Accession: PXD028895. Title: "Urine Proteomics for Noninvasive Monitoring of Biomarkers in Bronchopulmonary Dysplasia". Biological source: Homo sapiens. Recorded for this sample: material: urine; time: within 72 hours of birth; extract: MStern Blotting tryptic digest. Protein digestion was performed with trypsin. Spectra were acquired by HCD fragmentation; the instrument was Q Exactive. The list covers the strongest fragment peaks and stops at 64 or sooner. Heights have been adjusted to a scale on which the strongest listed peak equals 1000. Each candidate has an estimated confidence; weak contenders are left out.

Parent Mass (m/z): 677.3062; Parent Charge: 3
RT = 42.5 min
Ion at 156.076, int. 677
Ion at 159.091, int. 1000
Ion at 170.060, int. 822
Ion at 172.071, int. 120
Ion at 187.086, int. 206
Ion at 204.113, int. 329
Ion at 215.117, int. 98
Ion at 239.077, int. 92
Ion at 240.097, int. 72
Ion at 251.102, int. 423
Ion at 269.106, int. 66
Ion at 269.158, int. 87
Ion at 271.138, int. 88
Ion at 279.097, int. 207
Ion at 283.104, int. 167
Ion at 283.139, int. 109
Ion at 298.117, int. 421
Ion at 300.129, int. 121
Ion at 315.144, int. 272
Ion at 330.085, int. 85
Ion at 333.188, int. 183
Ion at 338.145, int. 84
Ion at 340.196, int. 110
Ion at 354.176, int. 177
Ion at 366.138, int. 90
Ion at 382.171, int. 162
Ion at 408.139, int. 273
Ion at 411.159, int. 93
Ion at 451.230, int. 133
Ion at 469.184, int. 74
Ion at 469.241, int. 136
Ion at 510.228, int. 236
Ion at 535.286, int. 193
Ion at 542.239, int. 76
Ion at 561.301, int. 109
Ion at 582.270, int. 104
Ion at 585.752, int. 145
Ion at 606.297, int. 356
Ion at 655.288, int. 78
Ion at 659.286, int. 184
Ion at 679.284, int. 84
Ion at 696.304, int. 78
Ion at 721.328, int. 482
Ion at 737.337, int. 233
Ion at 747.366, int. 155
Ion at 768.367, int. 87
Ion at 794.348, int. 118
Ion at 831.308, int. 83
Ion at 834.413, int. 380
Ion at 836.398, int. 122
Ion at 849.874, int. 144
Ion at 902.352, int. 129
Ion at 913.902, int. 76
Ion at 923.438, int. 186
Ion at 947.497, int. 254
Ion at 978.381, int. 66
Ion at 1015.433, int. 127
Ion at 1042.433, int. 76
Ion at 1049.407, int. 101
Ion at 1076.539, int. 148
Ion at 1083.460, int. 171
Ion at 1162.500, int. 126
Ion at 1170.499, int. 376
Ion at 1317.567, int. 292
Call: WQQGNVFSC[Carbamidomethyl]SVMHEALH
Conf.: high, 99%
Monoisotopic mass: 2028.8935 Da; Precursor mass error: +1.6 ppm; Share of listed intensity explained: 47%; Backbone bonds with an ion: 13 of 16; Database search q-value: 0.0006; Order not shown by the fragments: W1-Q2, G4-V6
Fragment annotation: 156.076 (y1); 159.091 (W immonium); 172.071 (int(GN)); 269.106 (int(MH)); 269.158 (y2); 271.138 (int(GNV)); 298.117 (b2-NH3); 300.129 (int(QGN)); 315.144 (b2); 338.145 (int(HEA)); 340.196 (y3); 451.230 (y4-H2O); 469.184 (int(MHEA)); 469.241 (y4); 542.239 (y9++); 585.752 (y10++); 606.297 (y5); 659.286 (y11++); 696.304 (b6-NH3); 737.337 (y6); 794.348 (y14++); 836.398 (y7); 849.874 (y15-NH3++); 913.902 (y16-NH3++); 923.438 (y8); 1083.460 (y9); 1170.499 (y10); 1317.567 (y11)